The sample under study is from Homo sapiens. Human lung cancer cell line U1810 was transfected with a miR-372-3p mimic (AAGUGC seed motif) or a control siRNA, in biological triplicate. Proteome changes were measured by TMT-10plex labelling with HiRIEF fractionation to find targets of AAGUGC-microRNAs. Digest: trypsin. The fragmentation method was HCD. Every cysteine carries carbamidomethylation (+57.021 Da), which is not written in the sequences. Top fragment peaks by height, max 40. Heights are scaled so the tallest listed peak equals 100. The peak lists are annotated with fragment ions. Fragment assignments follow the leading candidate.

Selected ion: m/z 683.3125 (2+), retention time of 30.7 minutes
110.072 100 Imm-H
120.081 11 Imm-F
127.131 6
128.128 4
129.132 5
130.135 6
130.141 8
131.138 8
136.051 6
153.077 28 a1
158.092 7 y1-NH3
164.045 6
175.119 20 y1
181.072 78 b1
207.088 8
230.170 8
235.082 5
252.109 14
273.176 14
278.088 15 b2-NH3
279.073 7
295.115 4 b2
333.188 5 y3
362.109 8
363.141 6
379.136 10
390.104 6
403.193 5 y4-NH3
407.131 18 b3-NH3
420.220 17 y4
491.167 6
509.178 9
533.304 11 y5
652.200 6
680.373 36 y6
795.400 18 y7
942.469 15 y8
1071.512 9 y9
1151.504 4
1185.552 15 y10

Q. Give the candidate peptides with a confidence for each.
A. (carb)-HNEFDFISGTR (99%)

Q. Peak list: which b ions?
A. b1 and b2.

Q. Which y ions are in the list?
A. y1, y3, y4, y5, y6, y7, y8, y9 and y10.

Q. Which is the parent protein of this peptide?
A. Bifunctional 3'-phosphoadenosine 5'-phosphosulfate synthase 2 (PAPSS2, O95340), residues 570 to 580.